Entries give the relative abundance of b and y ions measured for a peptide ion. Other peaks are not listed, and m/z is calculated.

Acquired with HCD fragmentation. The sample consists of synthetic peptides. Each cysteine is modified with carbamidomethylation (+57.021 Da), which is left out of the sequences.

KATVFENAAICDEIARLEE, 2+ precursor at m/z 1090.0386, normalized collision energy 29
200.139 (29) "b2"
301.187 (29) "b3"
400.255 (43) "b4"
547.324 (57) "b5"
617.325 (43) "y5"
676.366 (29) "b6"
730.409 (29) "y6"
859.452 (71) "y7"
861.446 (43) "b8"
895.449 (57) "b16++"
932.484 (43) "b9"
951.991 (43) "b17++"
1016.512 (57) "b18++"
1045.568 (29) "b10"
1134.510 (100) "y9"
1247.594 (71) "y10"
1318.631 (71) "y11"
1389.668 (29) "y12"
1503.711 (14) "y13"

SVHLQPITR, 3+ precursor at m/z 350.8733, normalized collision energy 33
175.119 (100) "y1"
187.108 (2) "b2"
243.655 (7) "y4++"
276.167 (63) "y2"
324.167 (49) "b3"
389.251 (28) "y3"
437.251 (16) "b4"
486.303 (42) "y4"
565.309 (9) "b5"
727.446 (3) "y6"

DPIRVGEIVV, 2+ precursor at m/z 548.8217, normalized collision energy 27
118.086 (18) "y1"
213.087 (1) "b2"
217.155 (28) "y2"
384.206 (14) "b7++"
440.748 (28) "b8++"
482.272 (4) "b4"
490.282 (11) "b9++"
581.341 (3) "b5"
638.362 (1) "b6"
767.405 (38) "b7"
771.472 (2) "y7"
880.489 (100) "b8"
884.556 (1) "y8"
979.557 (24) "b9"

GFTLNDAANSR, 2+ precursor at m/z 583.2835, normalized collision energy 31
175.119 (5) "y1"
205.097 (23) "b2"
262.151 (6) "y2"
306.145 (30) "b3"
376.194 (10) "y3"
430.715 (2) "y8++"
447.231 (22) "y4"
481.239 (2) "y9++"
518.268 (40) "y5"
633.295 (35) "y6"
747.338 (100) "y7"
860.422 (35) "y8"
961.470 (21) "y9"

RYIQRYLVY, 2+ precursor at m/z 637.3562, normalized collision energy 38
182.081 (63) "y1"
281.150 (33) "y2"
320.172 (15) "b2"
359.211 (81) "b5++"
433.256 (69) "b3"
440.743 (37) "b6++"
497.285 (46) "b7++"
546.819 (37) "b8++"
561.314 (75) "b4"
713.398 (15) "y5"
841.457 (42) "y6"
954.541 (96) "y7"
1117.604 (100) "y8"

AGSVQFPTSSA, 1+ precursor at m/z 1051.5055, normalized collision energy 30
216.098 (4) "b3"
264.119 (4) "y3"
315.166 (11) "b4"
365.167 (4) "y4"
443.225 (11) "b5"
462.219 (100) "y5"
590.293 (23) "b6"
609.288 (44) "y6"
687.346 (3) "b7"

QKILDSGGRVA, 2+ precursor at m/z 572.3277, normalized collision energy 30
189.123 (1) "y2"
257.161 (17) "b2"
370.245 (31) "b3"
387.709 (1) "y8++"
402.246 (3) "y4"
459.267 (13) "y5"
478.270 (11) "b9++"
483.329 (13) "b4"
527.804 (9) "b10++"
546.299 (61) "y6"
598.356 (17) "b5"
661.326 (54) "y7"
685.388 (2) "b6"
774.410 (76) "y8"
887.495 (100) "y9"

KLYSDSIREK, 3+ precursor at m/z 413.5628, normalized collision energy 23
147.113 (5) "y1"
242.186 (3) "b2"
273.174 (1) "y4++"
316.690 (46) "y5++"
374.203 (2) "y6++"
405.250 (3) "b3"
417.719 (13) "y7++"
432.257 (8) "y3"
482.267 (2) "b8++"
492.282 (2) "b4"
499.251 (85) "y8++"
545.341 (5) "y4"
546.788 (16) "b9++"
555.793 (100) "y9++"
607.309 (15) "b5"
632.373 (8) "y5"
694.341 (4) "b6"
747.400 (8) "y6"
834.432 (22) "y7"
997.495 (3) "y8"

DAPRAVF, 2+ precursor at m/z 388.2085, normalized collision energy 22
166.086 (40) "y1"
187.071 (28) "b2"
256.135 (2) "b5++"
265.155 (1) "y2"
295.176 (73) "y5++"
305.669 (3) "b6++"
330.695 (2) "y6++"
492.293 (3) "y4"
511.262 (6) "b5"
589.346 (100) "y5"
610.331 (36) "b6"

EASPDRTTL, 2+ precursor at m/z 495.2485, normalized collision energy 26
132.102 (21) "y1"
201.087 (19) "b2"
233.150 (11) "y2"
288.119 (8) "b3"
334.197 (1) "y3"
351.693 (94) "y6++"
395.209 (41) "y7++"
429.701 (1) "b8++"
490.298 (6) "y4"
605.325 (14) "y5"
702.378 (100) "y6"
757.348 (2) "b7"
789.410 (54) "y7"
858.395 (5) "b8"
860.447 (4) "y8"

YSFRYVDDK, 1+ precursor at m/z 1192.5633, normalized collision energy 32
476.235 (1) "y4"
554.272 (8) "b4"
639.298 (1) "y5"
717.336 (2) "b5"
816.404 (3) "b6"
931.431 (79) "b7"
942.468 (1) "y7"
1046.458 (100) "b8"

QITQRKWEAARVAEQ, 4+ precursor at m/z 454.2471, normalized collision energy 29
147.076 (44) "y1"
242.150 (8) "b2"
456.921 (3) "b11+++"
471.269 (5) "b7++"
524.946 (8) "y13+++"
556.637 (100) "b14+++"
562.641 (13) "y14+++"
594.312 (44) "y10++"
627.357 (3) "b5"
673.363 (3) "y6"
744.400 (5) "y7"

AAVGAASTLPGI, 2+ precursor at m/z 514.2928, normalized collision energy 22
132.102 (7) "y1"
143.081 (2) "b2"
189.123 (3) "y2"
242.150 (3) "b3"
286.176 (100) "y3"
299.171 (2) "b4"
370.208 (3) "b5"
399.260 (3) "y4"
441.246 (6) "b6"
528.278 (2) "b7"
587.340 (2) "y6"
629.325 (3) "b8"
658.377 (2) "y7"
742.409 (10) "b9"
786.436 (3) "y9"

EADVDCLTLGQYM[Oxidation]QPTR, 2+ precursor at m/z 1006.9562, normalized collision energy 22
175.119 (9) "y1"
373.219 (36) "y3"
648.313 (9) "y5"
803.324 (9) "b7"
811.377 (27) "y6"
849.403 (18) "y14++"
904.372 (9) "b8"
939.435 (9) "y7"
996.457 (100) "y8"
1017.456 (18) "b9"
1109.541 (36) "y9"
1202.536 (9) "b11"
1210.589 (45) "y10"
1598.730 (18) "y13"
1640.693 (9) "b14"